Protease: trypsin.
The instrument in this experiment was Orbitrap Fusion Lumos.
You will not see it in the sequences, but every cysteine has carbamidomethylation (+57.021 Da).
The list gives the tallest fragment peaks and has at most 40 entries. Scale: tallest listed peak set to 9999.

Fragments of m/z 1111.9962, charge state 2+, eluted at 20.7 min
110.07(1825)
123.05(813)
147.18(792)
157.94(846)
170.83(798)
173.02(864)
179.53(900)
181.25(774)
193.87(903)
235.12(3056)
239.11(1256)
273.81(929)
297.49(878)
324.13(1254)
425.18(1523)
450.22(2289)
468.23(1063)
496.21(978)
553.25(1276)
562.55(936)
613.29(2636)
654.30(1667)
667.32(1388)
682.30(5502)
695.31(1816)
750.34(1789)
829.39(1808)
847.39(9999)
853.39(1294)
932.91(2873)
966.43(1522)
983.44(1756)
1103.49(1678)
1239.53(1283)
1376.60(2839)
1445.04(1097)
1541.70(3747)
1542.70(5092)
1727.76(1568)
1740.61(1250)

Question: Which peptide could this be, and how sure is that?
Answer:
#1 WATHGEPSSTNAHPHYSESK	99%

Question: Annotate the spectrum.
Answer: 847.39 y7 | 682.30 b6 | 1542.70 y14 M+1 | 1541.70 y14 | 235.12 internal HP | 932.91 y17++ | 1376.60 b13 | 613.29 y5 | 450.22 y4 | 110.07 H immonium | 829.39 y7-H2O | 750.34 y6 | 983.44 y18++ | 1103.49 prec-NH3++ | 654.30 a6 | 1727.76 y16 | 425.18 internal THGE | 966.43 y8-H2O | 1239.53 b12 | 553.25 b5 | 239.11 internal TH | 324.13 internal HGE